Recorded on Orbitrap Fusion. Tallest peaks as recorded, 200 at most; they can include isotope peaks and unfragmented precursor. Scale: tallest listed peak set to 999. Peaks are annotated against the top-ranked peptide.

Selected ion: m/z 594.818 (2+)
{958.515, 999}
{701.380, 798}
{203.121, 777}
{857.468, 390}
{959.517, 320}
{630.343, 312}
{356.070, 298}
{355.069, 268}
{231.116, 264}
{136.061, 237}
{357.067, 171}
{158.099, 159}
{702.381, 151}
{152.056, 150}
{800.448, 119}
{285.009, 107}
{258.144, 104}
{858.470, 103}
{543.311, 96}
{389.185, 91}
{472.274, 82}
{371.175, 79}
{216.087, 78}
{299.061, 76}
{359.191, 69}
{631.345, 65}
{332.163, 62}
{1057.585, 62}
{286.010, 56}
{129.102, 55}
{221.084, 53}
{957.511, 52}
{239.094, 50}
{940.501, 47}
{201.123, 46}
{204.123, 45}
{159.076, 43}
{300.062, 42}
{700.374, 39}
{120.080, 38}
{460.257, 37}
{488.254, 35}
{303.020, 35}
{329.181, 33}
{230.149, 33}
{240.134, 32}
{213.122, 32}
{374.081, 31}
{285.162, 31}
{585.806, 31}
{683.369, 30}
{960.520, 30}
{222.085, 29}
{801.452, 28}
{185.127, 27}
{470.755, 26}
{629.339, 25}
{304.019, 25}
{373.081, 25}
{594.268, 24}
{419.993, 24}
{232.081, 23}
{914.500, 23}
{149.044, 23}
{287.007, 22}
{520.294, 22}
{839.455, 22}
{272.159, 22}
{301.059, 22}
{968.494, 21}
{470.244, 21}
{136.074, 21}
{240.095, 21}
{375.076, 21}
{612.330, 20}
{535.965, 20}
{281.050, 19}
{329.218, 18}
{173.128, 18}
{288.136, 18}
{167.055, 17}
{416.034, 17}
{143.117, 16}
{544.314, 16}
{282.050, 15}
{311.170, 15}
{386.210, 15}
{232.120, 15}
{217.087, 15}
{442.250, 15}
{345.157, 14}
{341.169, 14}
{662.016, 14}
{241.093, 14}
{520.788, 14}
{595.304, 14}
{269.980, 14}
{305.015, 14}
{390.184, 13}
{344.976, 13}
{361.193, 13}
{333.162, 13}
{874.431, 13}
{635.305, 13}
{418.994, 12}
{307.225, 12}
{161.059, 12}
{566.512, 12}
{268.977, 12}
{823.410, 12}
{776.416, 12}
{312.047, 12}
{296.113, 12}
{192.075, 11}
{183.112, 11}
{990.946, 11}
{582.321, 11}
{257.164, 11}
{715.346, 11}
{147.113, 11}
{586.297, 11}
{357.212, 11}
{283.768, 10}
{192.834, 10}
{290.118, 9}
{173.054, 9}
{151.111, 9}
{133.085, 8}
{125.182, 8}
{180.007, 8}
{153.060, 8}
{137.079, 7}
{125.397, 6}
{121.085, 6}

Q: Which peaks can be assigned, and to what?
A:
958.515 y10
701.380 y7
203.121 a2
857.468 y9
959.517 y10 isotope
630.343 y6
231.116 b2
702.381 y7 isotope
800.448 y8
258.144 VTG internal
858.470 y9 isotope
543.311 y5
389.185 b4
472.274 y4
371.175 b4-H2O
359.191 y3
631.345 y6 isotope
332.163 b3
1057.585 y11
940.501 y10-H2O
201.123 VT internal
204.123 a2 isotope
159.076 TG internal
460.257 a5
488.254 b5
329.181 TGVA internal
240.134 VTG-H2O internal
585.806 prec-H2O(2+)
683.369 y7-H2O
960.520 y10 2nd isotope
801.452 y8 isotope
185.127 y1
470.755 y10-H2O(2+)
520.294 y11-H2O(2+)
839.455 y9-H2O
272.159 y2
470.244 b5-H2O
612.330 y6-H2O
173.128 VT-CO internal
544.314 y5 isotope
232.120 b2 isotope
520.788 y11-NH3(2+)
390.184 b4 isotope
361.193 a4
333.162 b3 isotope
183.112 VT-H2O internal
357.212 VTGV internal

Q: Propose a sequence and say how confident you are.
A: MVTGVASALSSR[+10.0083], confident

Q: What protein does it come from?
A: Hemoglobin subunit gamma-2 (HBG2, P69892), residues 134 to 145.

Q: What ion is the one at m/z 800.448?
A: m/z 800.448 corresponds to y8, i.e. the last 8 residues (VASALSSR), charge 1+.

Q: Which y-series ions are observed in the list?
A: y1, y2, y3, y4, y5, y6, y7, y8, y9, y10 and y11.

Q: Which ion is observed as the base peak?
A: That peak, m/z 958.515, is y10: the last 10 residues (TGVASALSSR), charge 1+.